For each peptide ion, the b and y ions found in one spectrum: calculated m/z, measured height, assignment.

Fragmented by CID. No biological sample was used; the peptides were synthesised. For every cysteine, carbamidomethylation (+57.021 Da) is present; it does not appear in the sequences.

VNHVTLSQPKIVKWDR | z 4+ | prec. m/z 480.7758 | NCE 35
175.119 <37> "y1+"
176.092 <2> "b3++"
202.112 <1> "y4+++"
214.119 <14> "b2+"
225.627 <1> "b4++"
235.134 <2> "y5+++"
238.616 <18> "y3++"
276.150 <2> "b5++"
290.146 <17> "y2+"
302.664 <5> "y4++"
315.527 <2> "y7+++"
347.878 <37> "y8+++"
351.178 <33> "b3+"
352.198 <9> "y5++"
376.208 <10> "b7++"
390.565 <2> "y9+++"
406.572 <2> "b11+++"
408.740 <16> "y6++"
419.575 <41> "y10+++"
439.594 <5> "b12+++"
440.238 <8> "b8++"
450.246 <19> "b4+"
457.270 <22> "y11+++"
476.225 <3> "y3+"
490.952 <65> "y12+++"
523.975 <100> "y13+++"
544.319 <8> "b14+++"
551.294 <16> "b5+"
552.812 <5> "b10++"
569.662 <6> "y14+++"
585.343 <10> "y9++"
604.320 <20> "y4+"
607.676 <86> "y15+++"
609.354 <12> "b11++"
628.859 <86> "y10++"
658.888 <18> "b12++"
664.378 <20> "b6+"
685.401 <31> "y11++"
703.389 <12> "y5+"
722.935 <10> "b13++"
735.925 <65> "y12++"
751.410 <8> "b7+"
785.459 <16> "y13++"
815.975 <1> "b14++"
816.473 <15> "y6+"
873.489 <1> "b15++"
879.468 <7> "b8+"
944.568 <1> "y7+"
976.521 <1> "b9+"
1041.620 <3> "y8+"
1104.616 <1> "b10+"
1217.700 <1> "b11+"
1256.711 <1> "y10+"
1316.769 <1> "b12+"

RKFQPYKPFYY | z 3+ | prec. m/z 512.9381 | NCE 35
182.081 <19> "y1+"
280.669 <1> "b4++"
285.203 <2> "b2+"
329.195 <4> "b5++"
345.145 <14> "y2+"
359.184 <1> "y5++"
410.727 <8> "b6++"
432.272 <5> "b3+"
474.774 <7> "b7++"
489.242 <29> "y7++"
492.213 <6> "y3+"
523.301 <1> "b8++"
553.271 <1> "y8++"
560.330 <26> "b4+"
589.266 <5> "y4+"
596.835 <30> "b9++"
657.383 <1> "b5+"
678.367 <100> "b10++"
717.361 <5> "y5+"
820.446 <4> "b6+"
880.424 <3> "y6+"
948.541 <2> "b7+"
977.477 <14> "y7+"
1045.594 <1> "b8+"
1252.604 <1> "y9+"

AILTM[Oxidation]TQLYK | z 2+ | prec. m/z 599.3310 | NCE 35
185.128 <6> "b2+"
298.213 <9> "b3+"
310.176 <12> "y2+"
326.687 <1> "y5++"
399.260 <4> "b4+"
400.205 <1> "y6++"
423.260 <8> "y3+"
450.728 <4> "y7++"
507.270 <100> "y8++"
546.296 <5> "b5+"
551.319 <7> "y4+"
563.812 <3> "y9++"
647.343 <3> "b6+"
652.366 <13> "y5+"
775.402 <5> "b7+"
799.402 <15> "y6+"
888.486 <12> "b8+"
900.450 <48> "y7+"
1013.534 <35> "y8+"
1051.549 <13> "b9+"
1126.618 <1> "y9+"

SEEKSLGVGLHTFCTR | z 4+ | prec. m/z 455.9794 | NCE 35
175.119 <1> "y1+"
217.082 <14> "b2+"
274.462 <1> "y6+++"
276.167 <1> "y2+"
281.129 <1> "b5++"
292.136 <1> "y4++"
312.157 <1> "y7+++"
331.164 <3> "y8+++"
337.671 <3> "b6++"
342.660 <5> "y5++"
346.124 <2> "b3+"
364.187 <8> "y9+++"
366.182 <3> "b7++"
379.868 <1> "b11+++"
383.194 <5> "y10+++"
411.190 <4> "y6++"
413.551 <4> "b12+++"
415.716 <8> "b8++"
420.889 <3> "y11+++"
436.197 <10> "y3+"
444.227 <7> "b9++"
449.899 <6> "y12+++"
462.574 <1> "b13+++"
467.732 <2> "y7++"
474.219 <2> "b4+"
492.598 <6> "y13+++"
496.243 <66> "y8++"
535.612 <100> "y14+++"
545.777 <14> "y9++"
561.251 <4> "b5+"
569.299 <14> "b11++"
574.287 <52> "y10++"
578.626 <11> "y15+++"
583.266 <4> "y4+"
619.822 <1> "b12++"
630.830 <2> "y11++"
674.336 <11> "b6+"
674.346 <11> "y12++"
684.313 <4> "y5+"
693.357 <1> "b13++"
731.357 <10> "b7+"
738.393 <1> "y13++"
773.372 <1> "b14++"
821.372 <1> "y6+"
830.425 <1> "b8+"
934.456 <1> "y7+"
991.478 <1> "y8+"
1000.531 <1> "b10+"
1238.638 <1> "b12+"

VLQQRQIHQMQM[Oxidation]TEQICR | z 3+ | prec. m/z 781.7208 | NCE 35
288.650 <1> "y4++"
313.193 <3> "b5++"
335.150 <21> "y2+"
341.218 <12> "b3+"
353.171 <5> "y5++"
377.222 <6> "b6++"
403.695 <6> "y6++"
448.234 <26> "y3+"
469.277 <4> "b4+"
477.213 <4> "y7++"
502.293 <73> "b8++"
541.242 <10> "y8++"
566.323 <99> "b9++"
576.292 <49> "y4+"
606.762 <11> "y9++"
625.378 <21> "b5+"
631.843 <49> "b10++"
670.791 <12> "y10++"
695.872 <100> "b11++"
705.335 <56> "y5+"
739.321 <98> "y11++"
753.437 <34> "b6+"
769.390 <72> "b12++"
795.863 <8> "y12++"
806.383 <53> "y6+"
819.914 <9> "b13++"
859.892 <5> "y13++"
866.521 <99> "b7+"
884.435 <55> "b14++"
948.464 <36> "b15++"
953.418 <45> "y7+"
1001.972 <14> "y15++"
1003.580 <87> "b8+"
1005.006 <52> "b16++"
1066.001 <23> "y16++"
1081.476 <39> "y8+"
1085.022 <17> "b17++"
1131.638 <16> "b9+"
1212.517 <58> "y9+"
1262.679 <13> "b10+"
1340.576 <26> "y10+"
1390.737 <3> "b11+"
1477.635 <2> "y11+"
1590.719 <1> "y12+"

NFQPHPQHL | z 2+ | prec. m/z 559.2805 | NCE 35
247.640 <1> "y4++"
262.119 <9> "b2+"
269.161 <7> "y2+"
316.169 <3> "y5++"
361.174 <1> "b6++"
364.696 <2> "y6++"
390.177 <29> "b3+"
397.219 <1> "y3+"
425.204 <1> "b7++"
428.725 <7> "y7++"
487.230 <1> "b4+"
494.272 <68> "y4+"
624.289 <20> "b5+"
631.331 <4> "y5+"
721.342 <1> "b6+"
728.384 <100> "y6+"
849.400 <5> "b7+"
856.442 <5> "y7+"
986.459 <2> "b8+"
1003.511 <1> "y8+"

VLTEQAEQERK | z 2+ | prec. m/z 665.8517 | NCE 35
213.160 <4> "b2+"
303.214 <12> "y2+"
314.207 <3> "b3+"
345.182 <1> "y5++"
380.701 <1> "y6++"
432.257 <7> "y3+"
443.250 <2> "b4+"
444.730 <6> "y7++"
509.252 <8> "y8++"
559.775 <100> "y9++"
560.315 <100> "y4+"
571.309 <2> "b5+"
592.799 <3> "b10++"
616.318 <16> "y10++"
642.346 <3> "b6+"
689.358 <17> "y5+"
760.395 <29> "y6+"
771.388 <3> "b7+"
888.453 <24> "y7+"
899.447 <2> "b8+"
1017.496 <11> "y8+"
1028.490 <6> "b9+"
1118.544 <24> "y9+"
1184.591 <5> "b10+"
1231.628 <1> "y10+"

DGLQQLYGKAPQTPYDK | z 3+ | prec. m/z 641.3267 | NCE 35
213.105 <1> "y3++"
261.632 <2> "y4++"
262.140 <2> "y2+"
286.140 <8> "b3+"
312.155 <2> "y5++"
376.185 <4> "y6++"
414.198 <12> "b4+"
424.711 <77> "y7++"
425.203 <77> "y3+"
460.230 <11> "y8++"
502.264 <9> "b9++"
522.256 <15> "y4+"
524.277 <26> "y9++"
537.783 <57> "b10++"
542.257 <14> "b5+"
552.788 <84> "y10++"
586.309 <10> "b11++"
623.304 <64> "y5+"
634.320 <46> "y11++"
655.341 <18> "b6+"
690.862 <64> "y12++"
700.862 <4> "b13++"
749.388 <4> "b14++"
751.362 <11> "y6+"
754.891 <85> "y13++"
818.920 <61> "y14++"
830.920 <12> "b15++"
848.415 <100> "y7+"
875.426 <25> "b8+"
875.462 <25> "y15++"
888.434 <13> "b16++"
903.973 <22> "y16++"
919.452 <16> "y8+"
1003.521 <4> "b9+"
1047.547 <1> "y9+"
1074.558 <23> "b10+"
1104.568 <1> "y10+"
1267.632 <1> "y11+"
1299.669 <1> "b12+"
1400.717 <1> "b13+"

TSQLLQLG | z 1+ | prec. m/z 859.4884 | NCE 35
317.146 <3> "b3+"
317.182 <3> "y3+"
430.230 <7> "b4+"
430.266 <7> "y4+"
543.314 <24> "b5+"
543.350 <24> "y5+"
671.372 <33> "b6+"
671.409 <33> "y6+"
758.441 <1> "y7+"
784.456 <100> "b7+"

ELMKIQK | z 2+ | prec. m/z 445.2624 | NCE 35
147.113 <21> "y1+"
243.134 <20> "b2+"
275.171 <16> "y2+"
308.180 <1> "b5++"
324.199 <22> "y5++"
372.210 <2> "b6++"
374.174 <3> "b3+"
380.741 <43> "y6++"
388.255 <40> "y3+"
502.269 <4> "b4+"
516.350 <35> "y4+"
615.353 <6> "b5+"
647.391 <100> "y5+"
743.412 <34> "b6+"
760.475 <2> "y6+"

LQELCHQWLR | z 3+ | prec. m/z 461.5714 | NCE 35
175.119 <1> "y1+"
242.150 <15> "b2+"
288.203 <1> "y2+"
301.674 <1> "y4++"
370.204 <2> "y5++"
371.193 <3> "b3+"
391.187 <1> "b6++"
450.219 <25> "y6++"
455.216 <1> "b7++"
474.282 <3> "y3+"
484.277 <1> "b4+"
506.761 <10> "y7++"
548.256 <1> "b8++"
571.282 <100> "y8++"
602.341 <2> "y4+"
604.798 <1> "b9++"
635.311 <18> "y9++"
644.307 <1> "b5+"
739.400 <1> "y5+"
781.366 <1> "b6+"
899.430 <1> "y6+"
909.425 <1> "b7+"
1012.515 <1> "y7+"

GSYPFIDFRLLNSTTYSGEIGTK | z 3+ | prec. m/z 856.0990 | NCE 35
248.160 <1> "y2+"
274.158 <1> "y5++"
305.182 <4> "y3+"
308.124 <2> "b3+"
346.185 <1> "y7++"
405.177 <2> "b4+"
418.266 <5> "y4+"
427.716 <3> "y8++"
478.240 <2> "y9++"
528.764 <2> "y10++"
542.267 <3> "b9++"
547.309 <5> "y5+"
552.245 <5> "b5+"
572.280 <4> "y11++"
598.809 <7> "b10++"
604.330 <15> "y6+"
629.302 <7> "y12++"
655.351 <14> "b11++"
665.329 <8> "b6+"
685.844 <12> "y13++"
691.362 <28> "y7+"
712.372 <14> "b12++"
742.386 <21> "y14++"
755.888 <14> "b13++"
780.356 <14> "b7+"
806.412 <19> "b14++"
820.436 <30> "y15++"
893.970 <7> "y16++"
938.467 <12> "b16++"
951.484 <30> "y17++"
955.473 <25> "y9+"
981.983 <12> "b17++"
1008.026 <15> "y18++"
1010.494 <4> "b18++"
1056.521 <14> "y10+"
1075.016 <6> "b19++"
1081.560 <13> "y19++"
1083.526 <9> "b9+"
1130.086 <100> "y20++"
1131.557 <18> "b20++"
1143.553 <15> "y11+"
1160.068 <4> "b21++"
1196.610 <8> "b10+"
1210.592 <6> "b22++"
1211.618 <5> "y21++"
1255.134 <3> "y22++"
1257.596 <11> "y12+"
1309.694 <7> "b11+"
1370.680 <2> "y13+"
1423.737 <1> "b12+"
1483.764 <1> "y14+"
1510.769 <1> "b13+"
1611.817 <1> "b14+"